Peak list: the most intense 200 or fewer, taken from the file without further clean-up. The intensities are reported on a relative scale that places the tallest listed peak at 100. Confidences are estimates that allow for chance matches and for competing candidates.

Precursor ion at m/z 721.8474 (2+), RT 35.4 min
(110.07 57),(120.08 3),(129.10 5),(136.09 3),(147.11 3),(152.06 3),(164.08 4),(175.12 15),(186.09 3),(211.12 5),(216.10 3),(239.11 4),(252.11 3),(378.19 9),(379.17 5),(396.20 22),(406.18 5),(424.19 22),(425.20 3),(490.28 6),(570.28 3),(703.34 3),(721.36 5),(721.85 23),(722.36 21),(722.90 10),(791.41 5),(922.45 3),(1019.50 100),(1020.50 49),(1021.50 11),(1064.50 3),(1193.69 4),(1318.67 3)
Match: ANTHPMTAEMALR (confidence 0.99)
Mods: none
Error: -0.2 ppm
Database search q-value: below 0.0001
From protein: Phosphoglucosamine mutase (glmM, A1AZG3)
Protein positions: 15-27
Protein's organism: Paracoccus denitrificans
Observed mass: 1441.680 Da
Stretches of unproven order: A1-N2, T3-H4, T7-E9, M10-L12
Marked peaks:
mz,ion
110.07,immonium H
175.12,y1
186.09,b2
211.12,internal TH-CO
216.10,internal NT
239.11,internal TH
396.20,a4
406.18,b4-H2O
424.19,b4
425.20,b4 13C
490.28,y4
570.28,y10-NH3(2+)
721.85,precursor(2+)
722.36,precursor(2+) 13C
791.41,y7
922.45,y8
1019.50,y9
1020.50,y9 13C
1021.50,y9 13C2

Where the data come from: Biological source: Paracoccus denitrificans PD1222. Recorded for this sample: strain: PD1222; material: cells; time: mid-exponential phase; extract: SDS lysate, tryptic peptides (SP3). Proteins were subjected to digestion with trypsin. The spectra were recorded on Q Exactive.